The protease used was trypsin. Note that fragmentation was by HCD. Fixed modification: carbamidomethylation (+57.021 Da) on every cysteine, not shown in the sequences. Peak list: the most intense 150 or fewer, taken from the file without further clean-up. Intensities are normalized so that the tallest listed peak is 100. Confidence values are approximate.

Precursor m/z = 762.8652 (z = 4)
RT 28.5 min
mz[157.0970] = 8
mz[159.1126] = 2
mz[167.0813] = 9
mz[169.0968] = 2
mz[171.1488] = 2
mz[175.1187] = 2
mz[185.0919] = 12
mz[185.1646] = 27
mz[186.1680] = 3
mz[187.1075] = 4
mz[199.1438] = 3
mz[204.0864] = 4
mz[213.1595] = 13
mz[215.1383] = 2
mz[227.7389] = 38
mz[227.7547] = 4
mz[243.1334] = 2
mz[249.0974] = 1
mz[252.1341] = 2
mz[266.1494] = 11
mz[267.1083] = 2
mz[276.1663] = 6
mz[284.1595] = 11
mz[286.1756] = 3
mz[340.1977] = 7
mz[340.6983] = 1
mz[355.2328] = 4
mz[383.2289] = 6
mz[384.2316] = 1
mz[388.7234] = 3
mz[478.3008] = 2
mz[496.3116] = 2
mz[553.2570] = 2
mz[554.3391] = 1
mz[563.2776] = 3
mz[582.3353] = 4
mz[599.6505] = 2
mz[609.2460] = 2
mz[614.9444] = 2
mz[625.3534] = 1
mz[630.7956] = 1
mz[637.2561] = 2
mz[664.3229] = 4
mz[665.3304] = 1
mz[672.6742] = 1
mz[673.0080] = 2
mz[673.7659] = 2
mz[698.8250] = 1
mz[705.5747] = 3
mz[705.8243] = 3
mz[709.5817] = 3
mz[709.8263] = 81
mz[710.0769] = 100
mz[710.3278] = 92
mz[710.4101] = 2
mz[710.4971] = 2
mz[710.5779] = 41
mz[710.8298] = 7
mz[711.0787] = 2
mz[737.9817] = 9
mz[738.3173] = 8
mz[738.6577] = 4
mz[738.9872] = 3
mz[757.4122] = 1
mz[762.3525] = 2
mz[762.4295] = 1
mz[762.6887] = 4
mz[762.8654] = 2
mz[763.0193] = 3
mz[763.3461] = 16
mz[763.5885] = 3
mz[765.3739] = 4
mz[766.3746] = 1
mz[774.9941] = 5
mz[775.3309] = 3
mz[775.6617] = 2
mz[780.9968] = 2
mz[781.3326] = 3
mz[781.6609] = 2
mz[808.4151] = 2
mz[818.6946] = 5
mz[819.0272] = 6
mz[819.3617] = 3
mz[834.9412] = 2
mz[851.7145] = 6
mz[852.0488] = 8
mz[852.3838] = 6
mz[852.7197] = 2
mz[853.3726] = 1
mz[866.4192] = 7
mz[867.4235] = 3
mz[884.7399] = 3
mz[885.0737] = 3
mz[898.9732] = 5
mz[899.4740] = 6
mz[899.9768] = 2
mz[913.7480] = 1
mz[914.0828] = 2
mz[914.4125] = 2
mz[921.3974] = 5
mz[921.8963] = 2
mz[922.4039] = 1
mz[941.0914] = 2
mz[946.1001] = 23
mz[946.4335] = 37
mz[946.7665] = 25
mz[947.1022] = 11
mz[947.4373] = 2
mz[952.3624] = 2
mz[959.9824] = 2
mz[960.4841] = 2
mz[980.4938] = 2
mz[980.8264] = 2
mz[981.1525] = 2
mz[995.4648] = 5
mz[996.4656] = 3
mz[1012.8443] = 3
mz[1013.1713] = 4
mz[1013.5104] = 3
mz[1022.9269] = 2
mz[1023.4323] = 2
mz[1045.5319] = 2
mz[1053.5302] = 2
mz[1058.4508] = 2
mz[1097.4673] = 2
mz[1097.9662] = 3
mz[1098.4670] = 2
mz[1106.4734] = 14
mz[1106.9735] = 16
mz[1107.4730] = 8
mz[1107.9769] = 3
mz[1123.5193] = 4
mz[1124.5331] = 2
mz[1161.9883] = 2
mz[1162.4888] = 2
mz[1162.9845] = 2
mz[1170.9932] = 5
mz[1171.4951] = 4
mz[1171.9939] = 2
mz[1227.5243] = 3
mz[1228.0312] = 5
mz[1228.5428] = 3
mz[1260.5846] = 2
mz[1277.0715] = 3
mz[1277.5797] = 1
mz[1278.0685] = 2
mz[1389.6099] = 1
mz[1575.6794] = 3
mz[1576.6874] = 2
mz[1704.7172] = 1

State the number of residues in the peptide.
Its length is 28 residues.

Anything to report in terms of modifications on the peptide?
Yes, it is modified: deamidation on N12.

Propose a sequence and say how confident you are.
VIPSVVIEPASN[+0.9840]HEGEEHQETTTGTETR
Conf.: 0.90

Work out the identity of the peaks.
175.12: y1+
185.16: a2+
186.17: a2+ iso1
213.16: b2+
266.15: int PSV-H2O
276.17: y2+
284.16: int PSV
286.18: int SVV
383.23: int PSVV
384.23: int PSVV iso1
478.30: b5-H2O+
496.31: b5+
553.26: y10-H2O++
563.28: y5+
625.35: int PSVVIE
630.80: y11++
637.26: int PASN[+0.9840]HE
664.32: y6+
665.33: y6+ iso1
709.83: y26++++
710.08: y26++++ iso1
710.33: y26++++ iso2
710.58: y26++++ iso3
737.98: y20+++
738.32: y20+++ iso1
738.66: y20+++ iso2
738.99: y20+++ iso3
762.87: precursor++++
765.37: y7+
766.37: y7+ iso1
781.00: y21+++
781.33: y21+++ iso1
781.66: y21+++ iso2
818.69: y22+++
819.03: y22+++ iso1
819.36: y22+++ iso2
851.71: y23+++
852.05: y23+++ iso1
852.38: y23+++ iso2
852.72: y23+++ iso3
866.42: y8+
867.42: y8+ iso1
884.74: y24+++
885.07: y24+++ iso1
913.75: y25+++
914.08: y25+++ iso1
914.41: y25+++ iso2
921.40: y16++
921.90: y16++ iso1
922.40: y16++ iso2
946.10: y26+++
946.43: y26+++ iso1
946.77: y26+++ iso2
947.10: y26+++ iso3
995.46: y9+
996.47: y9+ iso1
1097.47: y20-H2O++
1097.97: y20-NH3++
1098.47: y20-NH3++ iso1
1106.47: y20++
1106.97: y20++ iso1
1107.47: y20++ iso2
1107.98: y20++ iso3
1123.52: y10+
1161.99: y21-H2O++
1162.49: y21-H2O++ iso1
1162.98: y21-H2O++ iso2
1170.99: y21++
1171.50: y21++ iso1
1171.99: y21++ iso2
1227.52: y22++
1228.03: y22++ iso1
1228.54: y22++ iso2
1260.58: y11+
1277.07: y23++
1277.58: y23++ iso1
1389.61: y12+
1575.68: y14+
1576.69: y14+ iso1
1704.72: y15+